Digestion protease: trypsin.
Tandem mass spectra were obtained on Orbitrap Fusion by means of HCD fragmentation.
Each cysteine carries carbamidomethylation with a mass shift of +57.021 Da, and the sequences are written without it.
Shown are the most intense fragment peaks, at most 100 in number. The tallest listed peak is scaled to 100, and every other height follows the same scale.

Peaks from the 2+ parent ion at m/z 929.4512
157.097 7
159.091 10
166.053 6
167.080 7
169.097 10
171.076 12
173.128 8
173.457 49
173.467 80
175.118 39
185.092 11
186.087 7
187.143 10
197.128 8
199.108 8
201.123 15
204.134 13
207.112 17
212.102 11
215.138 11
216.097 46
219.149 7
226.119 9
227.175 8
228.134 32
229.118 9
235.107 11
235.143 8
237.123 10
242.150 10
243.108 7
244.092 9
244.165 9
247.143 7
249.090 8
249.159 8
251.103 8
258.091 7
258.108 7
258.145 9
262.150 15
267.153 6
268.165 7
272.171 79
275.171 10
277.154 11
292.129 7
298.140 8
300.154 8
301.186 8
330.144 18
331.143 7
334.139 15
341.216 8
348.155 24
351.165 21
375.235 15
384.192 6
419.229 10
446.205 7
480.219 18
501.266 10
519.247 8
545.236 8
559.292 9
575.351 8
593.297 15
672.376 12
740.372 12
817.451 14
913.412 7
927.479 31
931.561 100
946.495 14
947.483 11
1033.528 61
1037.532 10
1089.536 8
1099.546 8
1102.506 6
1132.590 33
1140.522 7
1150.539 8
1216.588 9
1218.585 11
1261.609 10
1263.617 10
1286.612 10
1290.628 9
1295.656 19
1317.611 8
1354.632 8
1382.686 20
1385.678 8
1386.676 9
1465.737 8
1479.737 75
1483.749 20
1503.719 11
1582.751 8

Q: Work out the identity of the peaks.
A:
175.118,y1 +R
262.150,y2 +S
375.235,y3 +I
575.351,y5 +SI
817.451,y7 +NQ
946.495,y8 +E
1033.528,y9 +S
1132.590,y10 +V
1295.656,y11 +Y
1382.686,y12 +S
1479.737,y13 +P
740.372,y13^2
216.097,b3 +SGA
545.236,b6-H2O
292.129,GAY internal
330.144,YPS-H2O internal
348.155,YPS internal

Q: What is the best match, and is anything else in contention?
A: SGAYPSYVSENQSIISR
P(correct): 99%

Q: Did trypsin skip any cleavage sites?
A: There are none.